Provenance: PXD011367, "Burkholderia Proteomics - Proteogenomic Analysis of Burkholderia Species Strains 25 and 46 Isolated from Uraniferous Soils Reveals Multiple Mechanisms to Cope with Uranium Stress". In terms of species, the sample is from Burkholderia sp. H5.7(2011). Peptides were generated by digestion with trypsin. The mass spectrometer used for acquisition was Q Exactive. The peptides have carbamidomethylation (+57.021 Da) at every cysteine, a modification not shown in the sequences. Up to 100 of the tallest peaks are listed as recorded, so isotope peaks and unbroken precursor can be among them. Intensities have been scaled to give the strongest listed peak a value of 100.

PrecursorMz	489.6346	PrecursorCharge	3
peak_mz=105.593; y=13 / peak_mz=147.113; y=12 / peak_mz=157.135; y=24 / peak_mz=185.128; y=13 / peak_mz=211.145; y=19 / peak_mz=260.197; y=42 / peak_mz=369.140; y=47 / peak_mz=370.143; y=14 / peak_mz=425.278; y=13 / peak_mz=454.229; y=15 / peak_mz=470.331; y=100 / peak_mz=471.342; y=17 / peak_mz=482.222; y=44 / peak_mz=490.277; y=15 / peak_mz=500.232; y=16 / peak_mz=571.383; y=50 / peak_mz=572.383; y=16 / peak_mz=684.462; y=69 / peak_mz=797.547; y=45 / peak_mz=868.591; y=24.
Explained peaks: 147.11 y1 | 157.14 internal-AL-CO | 185.13 internal-AL | 211.15 internal-PI | 260.20 y2 | 369.14 b4-H2O | 370.14 b4-H2O M+1 | 425.28 internal-LLTP | 470.33 y4 | 482.22 b5-H2O | 500.23 b5 | 571.38 y5 | 572.38 y5 M+1 | 684.46 y6 | 797.55 y7 | 868.59 y8
Assignment: EAADLVALLTPIIK (prob. 99%)
PTMs: none | Formula: C68H119N15O20 | Calculated mass: 1465.8756 Da | Mass error: +4.3 ppm | Measured neutral mass: 1465.882 Da | Residues whose order the peaks leave open: E1-L5, P11-I12